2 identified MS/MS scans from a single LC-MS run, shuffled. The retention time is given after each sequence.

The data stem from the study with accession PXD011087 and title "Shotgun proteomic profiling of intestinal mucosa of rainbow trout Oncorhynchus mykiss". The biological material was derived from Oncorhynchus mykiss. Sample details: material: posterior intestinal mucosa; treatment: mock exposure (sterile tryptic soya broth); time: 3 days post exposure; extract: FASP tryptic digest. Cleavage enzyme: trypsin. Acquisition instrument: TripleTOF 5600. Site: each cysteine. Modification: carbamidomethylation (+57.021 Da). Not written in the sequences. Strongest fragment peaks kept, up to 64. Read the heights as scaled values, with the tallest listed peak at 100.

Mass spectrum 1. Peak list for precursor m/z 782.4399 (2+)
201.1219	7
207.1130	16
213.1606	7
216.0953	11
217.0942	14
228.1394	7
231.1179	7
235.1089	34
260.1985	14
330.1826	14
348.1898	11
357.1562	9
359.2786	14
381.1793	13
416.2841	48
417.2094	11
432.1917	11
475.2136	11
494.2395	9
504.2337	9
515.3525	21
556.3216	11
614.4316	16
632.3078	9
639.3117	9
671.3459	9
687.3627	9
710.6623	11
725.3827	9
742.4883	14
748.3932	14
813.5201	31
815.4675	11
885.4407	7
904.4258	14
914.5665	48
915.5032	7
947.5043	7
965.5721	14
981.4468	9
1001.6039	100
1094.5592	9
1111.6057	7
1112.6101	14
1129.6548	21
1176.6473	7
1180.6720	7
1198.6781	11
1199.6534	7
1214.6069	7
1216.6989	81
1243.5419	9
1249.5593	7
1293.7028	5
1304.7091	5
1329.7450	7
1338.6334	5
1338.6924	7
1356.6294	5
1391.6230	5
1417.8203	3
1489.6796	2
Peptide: FSISQSTAQVVGVLK
Probability correct: 0.99
Close rivals: none close
Peak annotations: 1001.6039 -> y10; 1216.6989 -> y12; 914.5665 -> y9; 416.2841 -> y4; 235.1089 -> b2; 813.5201 -> y8; 1129.6548 -> y11; 515.3525 -> y5; 207.1130 -> a2; 614.4316 -> y6; 217.0942 -> b2-H2O; 260.1985 -> y2; 330.1826 -> b3-H2O; 742.4883 -> y7; 1112.6101 -> y11-NH3; 1198.6781 -> y12-H2O; 348.1898 -> b3; 417.2094 -> b4-H2O; 556.3216 -> y11-H2O++; 632.3078 -> b6-H2O; 213.1606 -> internal-VL; 1199.6534 -> y12-NH3; 1304.7091 -> b13
RT: 67.9 min

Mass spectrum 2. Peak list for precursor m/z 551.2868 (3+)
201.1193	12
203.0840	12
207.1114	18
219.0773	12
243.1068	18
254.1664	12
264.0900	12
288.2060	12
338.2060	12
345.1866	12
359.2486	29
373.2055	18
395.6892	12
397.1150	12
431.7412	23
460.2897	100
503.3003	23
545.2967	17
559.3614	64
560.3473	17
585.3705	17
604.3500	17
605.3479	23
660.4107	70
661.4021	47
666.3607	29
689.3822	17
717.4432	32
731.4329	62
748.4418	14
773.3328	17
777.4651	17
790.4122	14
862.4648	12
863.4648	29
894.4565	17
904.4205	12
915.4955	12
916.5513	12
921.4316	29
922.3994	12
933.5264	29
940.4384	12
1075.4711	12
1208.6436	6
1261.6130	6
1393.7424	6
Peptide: FSNQEIAMATVTALR
Probability correct: 0.99
Close rivals: none close
Peak annotations: 460.2897 -> y4; 660.4107 -> y6; 559.3614 -> y5; 731.4329 -> y7; 921.4316 -> b8; 359.2486 -> y3; 933.5264 -> y9; 431.7412 -> y8++; 207.1114 -> a2; 545.2967 -> p-H2O+++; 773.3328 -> b7-NH3; 288.2060 -> y2; 915.4955 -> y9-H2O; 1075.4711 -> b10-H2O
RT: 68.3 min